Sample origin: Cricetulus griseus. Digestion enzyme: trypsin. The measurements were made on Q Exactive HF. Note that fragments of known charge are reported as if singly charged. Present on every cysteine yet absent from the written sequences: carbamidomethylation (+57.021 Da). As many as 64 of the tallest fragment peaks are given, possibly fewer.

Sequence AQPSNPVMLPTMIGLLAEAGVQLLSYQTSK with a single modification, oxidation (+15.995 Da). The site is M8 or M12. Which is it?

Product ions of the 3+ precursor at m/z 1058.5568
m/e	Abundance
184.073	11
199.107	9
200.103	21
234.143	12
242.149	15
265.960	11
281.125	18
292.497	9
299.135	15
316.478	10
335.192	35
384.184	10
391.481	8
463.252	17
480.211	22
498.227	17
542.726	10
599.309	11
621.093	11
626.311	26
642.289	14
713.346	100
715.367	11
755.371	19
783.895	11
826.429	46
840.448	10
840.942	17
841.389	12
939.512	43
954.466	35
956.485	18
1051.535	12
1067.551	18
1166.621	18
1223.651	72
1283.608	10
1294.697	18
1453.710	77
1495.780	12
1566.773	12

It is M8, and not M12, that fits b8 at 841.389, b9 at 954.466 and b10 at 1051.535. It is on M8, making the peptide AQPSNPVM(+15.99)LPTMIGLLAEAGVQLLSYQTSK.

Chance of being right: 0.99
Fragment annotation: 199.107 int. PT, 200.103 b2, 234.143 y2, 242.149 int. QL, 281.125 int. PSN-H2O, 299.135 int. PSN, 335.192 y3, 384.184 b4, 463.252 y4, 480.211 b5-H2O, 498.227 b5, 626.311 y5, 642.289 int. PSNPVM(+15.99), 713.346 y6, 826.429 y7, 841.389 b8, 939.512 y8, 954.466 b9, 1051.535 b10, 1166.621 y10, 1223.651 y11, 1283.608 b12, 1294.697 y12, 1453.710 b14, 1566.773 b15